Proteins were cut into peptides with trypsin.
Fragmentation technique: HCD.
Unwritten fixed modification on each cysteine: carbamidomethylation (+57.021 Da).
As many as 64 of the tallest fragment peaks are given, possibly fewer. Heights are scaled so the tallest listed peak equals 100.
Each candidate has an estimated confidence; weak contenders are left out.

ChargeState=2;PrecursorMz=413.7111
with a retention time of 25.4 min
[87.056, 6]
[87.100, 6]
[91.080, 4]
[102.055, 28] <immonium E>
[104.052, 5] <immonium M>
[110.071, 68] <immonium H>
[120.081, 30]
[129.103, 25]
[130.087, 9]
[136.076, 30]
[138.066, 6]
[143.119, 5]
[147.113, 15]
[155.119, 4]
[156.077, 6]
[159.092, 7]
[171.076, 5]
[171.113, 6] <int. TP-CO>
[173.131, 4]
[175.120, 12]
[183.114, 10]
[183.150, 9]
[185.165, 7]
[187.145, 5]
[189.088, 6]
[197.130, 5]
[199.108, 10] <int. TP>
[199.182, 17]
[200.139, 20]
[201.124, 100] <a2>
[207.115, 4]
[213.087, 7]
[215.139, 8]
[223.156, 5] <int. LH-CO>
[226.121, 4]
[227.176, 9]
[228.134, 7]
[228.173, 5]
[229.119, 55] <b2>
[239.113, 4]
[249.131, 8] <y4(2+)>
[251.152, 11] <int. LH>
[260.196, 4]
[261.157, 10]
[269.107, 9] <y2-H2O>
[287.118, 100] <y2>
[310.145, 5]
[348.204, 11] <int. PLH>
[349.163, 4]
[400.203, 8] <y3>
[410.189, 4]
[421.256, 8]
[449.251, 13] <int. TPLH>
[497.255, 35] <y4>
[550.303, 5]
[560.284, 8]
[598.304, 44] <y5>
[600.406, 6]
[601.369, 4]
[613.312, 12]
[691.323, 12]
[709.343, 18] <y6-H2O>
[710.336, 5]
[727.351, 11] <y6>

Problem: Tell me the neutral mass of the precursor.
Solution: The expression (m/z − 1.00728) × 2 evaluates to 825.408 Da.

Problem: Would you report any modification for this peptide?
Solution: No modification to report.

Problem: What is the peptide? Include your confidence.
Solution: VETPLHM, 98%

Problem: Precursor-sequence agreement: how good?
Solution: Using the theoretical m/z of 413.7100, one obtains an error of +2.6 ppm.

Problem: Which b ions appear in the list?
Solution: b2.

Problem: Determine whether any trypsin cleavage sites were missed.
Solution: No site was missed.